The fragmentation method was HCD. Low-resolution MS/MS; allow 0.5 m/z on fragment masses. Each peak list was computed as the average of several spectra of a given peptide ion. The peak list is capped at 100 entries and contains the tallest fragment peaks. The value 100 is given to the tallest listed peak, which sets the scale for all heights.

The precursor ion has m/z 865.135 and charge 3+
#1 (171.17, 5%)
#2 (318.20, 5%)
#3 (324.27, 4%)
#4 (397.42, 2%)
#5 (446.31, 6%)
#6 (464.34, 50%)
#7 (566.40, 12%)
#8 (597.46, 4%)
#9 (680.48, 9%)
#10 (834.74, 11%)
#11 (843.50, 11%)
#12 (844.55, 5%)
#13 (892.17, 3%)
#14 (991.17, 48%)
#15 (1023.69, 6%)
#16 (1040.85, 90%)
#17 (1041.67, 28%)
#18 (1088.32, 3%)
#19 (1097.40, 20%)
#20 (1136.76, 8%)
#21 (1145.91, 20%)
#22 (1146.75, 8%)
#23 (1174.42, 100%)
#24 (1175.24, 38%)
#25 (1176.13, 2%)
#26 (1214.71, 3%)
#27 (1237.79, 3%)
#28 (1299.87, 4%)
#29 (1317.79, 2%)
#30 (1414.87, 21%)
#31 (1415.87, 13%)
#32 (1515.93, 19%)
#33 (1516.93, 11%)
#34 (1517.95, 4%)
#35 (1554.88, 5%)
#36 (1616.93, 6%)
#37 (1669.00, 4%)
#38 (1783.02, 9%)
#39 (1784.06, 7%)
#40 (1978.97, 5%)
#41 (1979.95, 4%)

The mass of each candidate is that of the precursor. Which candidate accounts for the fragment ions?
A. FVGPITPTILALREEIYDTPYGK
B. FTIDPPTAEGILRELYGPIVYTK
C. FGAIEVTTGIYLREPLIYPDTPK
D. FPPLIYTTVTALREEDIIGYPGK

A = FVGPITPTILALREEIYDTPYGK.

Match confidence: 0.99
Assigned peaks: 1174.42 y21++, 1040.85 y18++, 464.34 y4, 1097.40 y19++, 1145.91 y20++, 834.74 y14++, 843.50 y7, 680.48 y6, 1136.76 y20-H2O++, 446.31 y4-H2O, 844.55 y7 M+1, 1978.97 y17, 1554.88 y13, 1979.95 y17 M+1, 597.46 b6-H2O, 1088.32 y19-H2O++, 1214.71 y10